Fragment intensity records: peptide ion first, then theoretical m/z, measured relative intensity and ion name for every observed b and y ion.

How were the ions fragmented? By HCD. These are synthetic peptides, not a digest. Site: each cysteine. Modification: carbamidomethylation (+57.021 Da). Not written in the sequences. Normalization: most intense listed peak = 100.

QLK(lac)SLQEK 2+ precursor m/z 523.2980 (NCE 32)
147.113	39	y1
242.150	17	b2
276.155	33	y2
402.727	38	y6(2+)
404.214	12	y3
442.266	13	b3
459.269	4	y7(2+)
517.298	30	y4
529.298	4	b4
604.330	100	y5
804.446	59	y6
917.530	9	y7

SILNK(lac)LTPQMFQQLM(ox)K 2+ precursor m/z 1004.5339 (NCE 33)
147.113	9	y1
201.123	41	b2
294.148	12	y2
314.207	29	b3
407.232	11	y3
428.250	85	b4
535.291	14	y4
628.366	36	b5
663.349	11	y5
741.451	4	b6
810.418	15	y6
842.498	3	b7
941.458	16	y7
1069.517	3	y8
1166.570	100	y9
1267.617	50	y10
1380.701	23	y11
1580.818	6	y12

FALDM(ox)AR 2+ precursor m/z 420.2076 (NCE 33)
175.119	42	y1
219.113	57	b2
246.156	12	y2
254.613	1	y4(2+)
311.155	4	y5(2+)
393.191	40	y3
508.218	75	y4
621.302	100	y5
692.340	58	y6

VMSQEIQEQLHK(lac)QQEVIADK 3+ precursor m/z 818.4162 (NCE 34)
147.113	55	y1
231.116	72	b2
262.140	48	y2
318.148	19	b3
333.177	100	y3
446.207	9	b4
446.261	76	y4
545.329	19	y5
634.336	10	y10(2+)
802.430	19	y7
819.428	22	y13(2+)
883.458	21	y14(2+)
930.489	27	y8
940.000	39	y15(2+)
1004.521	57	y16(2+)
1112.066	48	y18(2+)
1130.605	48	y9
1267.664	47	y10
1380.748	18	y11
1508.807	11	y12
1637.849	19	y13

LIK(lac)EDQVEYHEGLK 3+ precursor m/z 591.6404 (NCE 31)
147.113	52	y1
159.113	2	y3(2+)
227.175	52	b2
260.197	7	y2
292.164	4	y5(2+)
317.218	27	y3
336.184	9	b5(2+)
373.695	9	y6(2+)
427.292	25	b3
438.217	3	y7(2+)
446.261	24	y4
487.751	1	y8(2+)
556.334	15	b4
609.293	1	y10(2+)
671.361	9	b5
673.815	15	y11(2+)
746.383	52	y6
757.362	13	b12(2+)
773.873	100	y12(2+)
799.420	10	b6
830.415	21	y13(2+)
875.426	85	y7
898.488	6	b7
974.494	43	y8
1102.553	10	y9
1217.580	35	y10
1346.622	16	y11